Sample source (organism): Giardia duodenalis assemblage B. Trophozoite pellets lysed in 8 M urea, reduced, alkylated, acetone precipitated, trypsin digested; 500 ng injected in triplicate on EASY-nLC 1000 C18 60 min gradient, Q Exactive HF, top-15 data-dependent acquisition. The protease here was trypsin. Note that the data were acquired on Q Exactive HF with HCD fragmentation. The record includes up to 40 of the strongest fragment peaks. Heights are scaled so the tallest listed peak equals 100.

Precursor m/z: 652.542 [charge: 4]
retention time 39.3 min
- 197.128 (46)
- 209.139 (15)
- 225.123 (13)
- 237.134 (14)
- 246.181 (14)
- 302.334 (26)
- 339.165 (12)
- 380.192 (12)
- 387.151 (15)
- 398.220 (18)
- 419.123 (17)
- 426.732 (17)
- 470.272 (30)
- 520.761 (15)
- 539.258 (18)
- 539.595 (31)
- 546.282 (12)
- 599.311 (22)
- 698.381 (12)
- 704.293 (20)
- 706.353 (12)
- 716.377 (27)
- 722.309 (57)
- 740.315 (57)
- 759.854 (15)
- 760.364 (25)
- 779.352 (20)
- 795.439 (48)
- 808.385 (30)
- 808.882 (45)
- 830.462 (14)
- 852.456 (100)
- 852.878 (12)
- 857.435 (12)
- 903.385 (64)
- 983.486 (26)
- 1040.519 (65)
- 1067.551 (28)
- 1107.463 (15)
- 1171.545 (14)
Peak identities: int(PV) = 197.128, int(HV-CO) = 209.139, b2-H2O = 225.123, int(HV) = 237.134, y2 = 246.181, b3 = 380.192, int(GVDD) = 387.151, y7++ = 398.220, int(DDMG) = 419.123, y8++ = 426.732, y4 = 470.272, y10++ = 520.761, y5 = 599.311, y6 = 698.381, b7-H2O = 722.309, b7 = 740.315, y15++ = 779.352, y7 = 795.439, y8 = 852.456, y16++ = 852.878, b8 = 903.385, y9 = 983.486, y10 = 1040.519, b10 = 1107.463, y11 = 1171.545
Ranked matches:
* ELHDSSAYFGVDDMGMGPVESHVK (prob. 0.99)
Elemental formula: C112H167N29O39S2 | Share of listed intensity explained: 69% | Backbone bonds with an ion: 14 of 23 | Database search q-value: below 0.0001